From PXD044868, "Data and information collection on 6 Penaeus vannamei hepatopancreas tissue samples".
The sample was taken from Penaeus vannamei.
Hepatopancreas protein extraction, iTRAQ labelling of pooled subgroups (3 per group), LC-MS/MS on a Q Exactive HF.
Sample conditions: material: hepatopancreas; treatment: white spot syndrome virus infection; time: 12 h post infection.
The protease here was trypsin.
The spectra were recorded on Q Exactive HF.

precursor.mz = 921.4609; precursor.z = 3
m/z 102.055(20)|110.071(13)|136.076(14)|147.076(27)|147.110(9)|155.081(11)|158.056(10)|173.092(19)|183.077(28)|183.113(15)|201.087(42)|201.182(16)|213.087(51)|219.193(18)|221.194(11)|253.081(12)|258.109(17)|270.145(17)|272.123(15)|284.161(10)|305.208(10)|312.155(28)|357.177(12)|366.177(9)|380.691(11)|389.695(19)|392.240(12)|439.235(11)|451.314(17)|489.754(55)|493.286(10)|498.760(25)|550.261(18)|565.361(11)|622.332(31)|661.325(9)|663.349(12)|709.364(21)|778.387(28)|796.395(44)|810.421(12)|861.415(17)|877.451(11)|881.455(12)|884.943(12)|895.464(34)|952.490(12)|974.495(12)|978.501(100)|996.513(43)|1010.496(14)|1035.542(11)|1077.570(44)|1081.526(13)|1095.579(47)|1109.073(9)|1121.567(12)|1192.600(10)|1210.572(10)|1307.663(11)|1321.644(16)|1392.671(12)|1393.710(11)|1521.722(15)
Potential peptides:
1) [iTRAQ8plex]-STESSVTVPDVPSIHDLFAEAEAG [0.90]
Mods: an iTRAQ 8-plex tag on the N-terminus
Molecular formula: C113[13C]7H188N29[15N]O44
Explained intensity: 47%
Measured neutral mass: 2761.361 Da
Specificity: one end was not made by the enzyme
Annotated peaks:
m/z 102.055(20) "Imm-E"|110.071(13) "Imm-H"|136.076(14) "n/a"|147.076(27) "y2"|147.110(9) "n/a"|155.081(11) "n/a"|158.056(10) "n/a"|173.092(19) "n/a"|183.077(28) "n/a"|183.113(15) "n/a"|201.087(42) "n/a"|201.182(16) "n/a"|213.087(51) "n/a"|219.193(18) "n/a"|221.194(11) "n/a"|253.081(12) "n/a"|258.109(17) "y3-H2O"|270.145(17) "n/a"|272.123(15) "int. AEA"|284.161(10) "int. VPS"|305.208(10) "n/a"|312.155(28) "int. VPD"|357.177(12) "n/a"|366.177(9) "int. IHD"|380.691(11) "n/a"|389.695(19) "n/a"|392.240(12) "b1"|439.235(11) "n/a"|451.314(17) "n/a"|489.754(55) "n/a"|493.286(10) "b2"|498.760(25) "n/a"|550.261(18) "int. PSIHD"|565.361(11) "n/a"|622.332(31) "b3"|661.325(9) "n/a"|663.349(12) "n/a"|709.364(21) "b4"|778.387(28) "b5-H2O"|796.395(44) "b5"|810.421(12) "n/a"|861.415(17) "n/a"|877.451(11) "b6-H2O"|881.455(12) "n/a"|884.943(12) "n/a"|895.464(34) "b6"|952.490(12) "n/a"|974.495(12) "n/a"|978.501(100) "b16++"|996.513(43) "b7"|1010.496(14) "n/a"|1035.542(11) "n/a"|1077.570(44) "b8-H2O"|1081.526(13) "n/a"|1095.579(47) "b8"|1109.073(9) "n/a"|1121.567(12) "n/a"|1192.600(10) "n/a"|1210.572(10) "n/a"|1307.663(11) "b10"|1321.644(16) "n/a"|1392.671(12) "n/a"|1393.710(11) "n/a"|1521.722(15) "n/a"